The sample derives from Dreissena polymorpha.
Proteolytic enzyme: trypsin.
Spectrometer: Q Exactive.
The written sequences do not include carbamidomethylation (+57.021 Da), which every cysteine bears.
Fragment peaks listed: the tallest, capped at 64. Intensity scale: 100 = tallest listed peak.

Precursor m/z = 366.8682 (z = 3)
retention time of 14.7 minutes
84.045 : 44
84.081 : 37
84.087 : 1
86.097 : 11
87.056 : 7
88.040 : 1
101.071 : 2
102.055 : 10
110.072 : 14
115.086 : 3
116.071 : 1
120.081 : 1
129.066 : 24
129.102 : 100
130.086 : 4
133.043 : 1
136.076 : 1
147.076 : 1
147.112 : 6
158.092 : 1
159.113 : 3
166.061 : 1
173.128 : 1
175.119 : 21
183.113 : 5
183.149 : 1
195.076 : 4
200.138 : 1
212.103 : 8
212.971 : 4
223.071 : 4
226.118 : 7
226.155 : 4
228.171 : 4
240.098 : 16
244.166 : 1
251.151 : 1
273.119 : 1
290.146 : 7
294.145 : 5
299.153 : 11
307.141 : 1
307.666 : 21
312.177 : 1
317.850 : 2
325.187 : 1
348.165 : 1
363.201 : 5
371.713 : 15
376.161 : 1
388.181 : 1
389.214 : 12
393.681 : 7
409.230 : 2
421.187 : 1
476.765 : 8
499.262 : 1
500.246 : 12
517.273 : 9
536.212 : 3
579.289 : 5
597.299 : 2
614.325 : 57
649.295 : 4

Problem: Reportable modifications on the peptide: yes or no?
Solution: No modification to report.

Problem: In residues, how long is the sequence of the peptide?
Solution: 9 residues in total.

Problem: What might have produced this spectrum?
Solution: EQVKPQVDR
Confidence: 99%

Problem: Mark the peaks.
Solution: imm. E-H2O (84.05), imm. K-NH3 (84.08), imm. D (88.04), imm. Q (101.07), a1 (102.06), y1-NH3 (158.09), y1 (175.12), b2-H2O (240.10), y2-NH3 (273.12), y2 (290.15), y5-NH3 2+ (299.15), y5 2+ (307.67), int(PQV) (325.19), y6-NH3 2+ (363.20), y6 2+ (371.71), y3 (389.21), y8-NH3 2+ (476.77), y4-H2O (499.26), y4-NH3 (500.25), y4 (517.27), y5-NH3 (597.30), y5 (614.33)

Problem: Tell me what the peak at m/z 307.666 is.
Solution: At m/z 307.666: y5 2+, corresponding to the last 5 residues (PQVDR), charge 2+.

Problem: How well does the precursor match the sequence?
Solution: Using the theoretical m/z of 366.8683, one obtains an error of -0.1 ppm.

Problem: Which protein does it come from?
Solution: Adenosylhomocysteinase (DPMN_193102, A0A9D3Y3L3), residues 320 to 328.

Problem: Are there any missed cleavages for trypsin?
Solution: None were missed.